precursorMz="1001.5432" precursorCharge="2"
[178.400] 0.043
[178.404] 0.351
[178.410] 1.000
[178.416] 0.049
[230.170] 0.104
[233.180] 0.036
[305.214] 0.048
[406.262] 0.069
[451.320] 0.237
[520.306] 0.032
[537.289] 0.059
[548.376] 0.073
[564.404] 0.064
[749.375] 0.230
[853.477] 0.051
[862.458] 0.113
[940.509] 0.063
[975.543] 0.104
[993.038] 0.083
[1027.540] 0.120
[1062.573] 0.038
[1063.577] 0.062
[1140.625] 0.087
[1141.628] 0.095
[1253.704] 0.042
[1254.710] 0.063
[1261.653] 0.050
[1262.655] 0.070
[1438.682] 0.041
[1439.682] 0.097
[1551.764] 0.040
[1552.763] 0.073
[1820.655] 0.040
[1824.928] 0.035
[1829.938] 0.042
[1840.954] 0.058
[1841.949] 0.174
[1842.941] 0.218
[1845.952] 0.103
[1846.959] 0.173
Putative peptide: (+304.21)-TNNDILSSC(+57.02)EIK(+304.21)
Confidence: 0.99
Competing matches: none
Precursor error: +1.0 ppm | Intensity explained: 36% | Bond coverage: 9 of 11 | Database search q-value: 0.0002 | Protein match: Syntaxin-binding protein 4 (STXBP4, Q6ZWJ1) | Taxon: Homo sapiens | Measured neutral mass: 2001.072 Da | Stretches of unproven order: N3-D4, C9-E10
Fragment assignments:
ion	m/z
cleaved tag	305.214
b_1	406.262
y_1	451.320
b_2	520.306
y_2	564.404
b_4	749.375
y_4	853.477
b_5	862.458
y_5	940.509
b_6	975.543
y_6	1027.540
b_7	1062.573
y_7	1140.625
y_7 13C	1141.628
y_8	1253.704
y_8 13C	1254.710
b_10	1438.682
b_11	1551.764
b_11 13C	1552.763

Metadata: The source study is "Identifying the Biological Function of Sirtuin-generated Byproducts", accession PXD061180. The origin of the sample is Homo sapiens. The sample: strain: HCT116; material: cell lysate; extract: soluble fraction after 48-58 °C heat gradient; multiplexed treatments: water control, O-acetyl-ADP-ribose, ADP-ribose, nicotinamide, NAD, AMP (1 mM each). The digestion used trypsin. The fragmentation method was HCD, and the measurements were made on Orbitrap Fusion Lumos.